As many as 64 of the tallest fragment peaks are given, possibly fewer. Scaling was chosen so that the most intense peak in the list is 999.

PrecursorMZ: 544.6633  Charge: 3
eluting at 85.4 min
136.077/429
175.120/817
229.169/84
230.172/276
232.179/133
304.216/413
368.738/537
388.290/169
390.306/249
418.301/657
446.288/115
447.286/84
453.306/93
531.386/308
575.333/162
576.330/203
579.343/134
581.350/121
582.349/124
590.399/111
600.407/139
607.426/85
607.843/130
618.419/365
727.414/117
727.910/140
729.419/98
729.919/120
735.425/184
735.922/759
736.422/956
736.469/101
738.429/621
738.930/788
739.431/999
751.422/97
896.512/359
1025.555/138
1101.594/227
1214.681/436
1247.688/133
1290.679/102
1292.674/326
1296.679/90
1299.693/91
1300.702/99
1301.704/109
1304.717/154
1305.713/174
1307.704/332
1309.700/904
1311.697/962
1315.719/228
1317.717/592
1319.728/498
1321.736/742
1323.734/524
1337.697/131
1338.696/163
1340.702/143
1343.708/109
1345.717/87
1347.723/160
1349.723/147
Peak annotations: 175.12 is y1, 607.43 is y2, 304.22 is y2++, 736.47 is y3, 368.74 is y3++, 1101.59 is y6, 1214.68 is y7, 607.84 is y7++, 418.30 is b1, 531.39 is b2, 618.42 is b3, 896.51 is b5, 1025.56 is b6, 590.40 is y2-NH3, 600.41 is b3-H2O, 390.31 is a1, 136.08 is immonium Y
Suggested sequence: (tmtpro)-ILSYDEK(tmtpro)R
ID confidence: secure, 99%
Other candidates: none found
Mass error: +8.6 ppm; Intensity explained: 29%; Bond coverage: 6 of 7; Organism: Mus musculus; Measured neutral mass: 1630.968 Da; Residues whose order the peaks leave open: Y4-D5

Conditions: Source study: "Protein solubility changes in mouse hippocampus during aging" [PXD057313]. The material is from Mus musculus. Sample conditions: run type: fraction series; material: hippocampus; fraction: 8. Digestion was done with trypsin. Data were collected with HCD fragmentation on Orbitrap Exploris 480.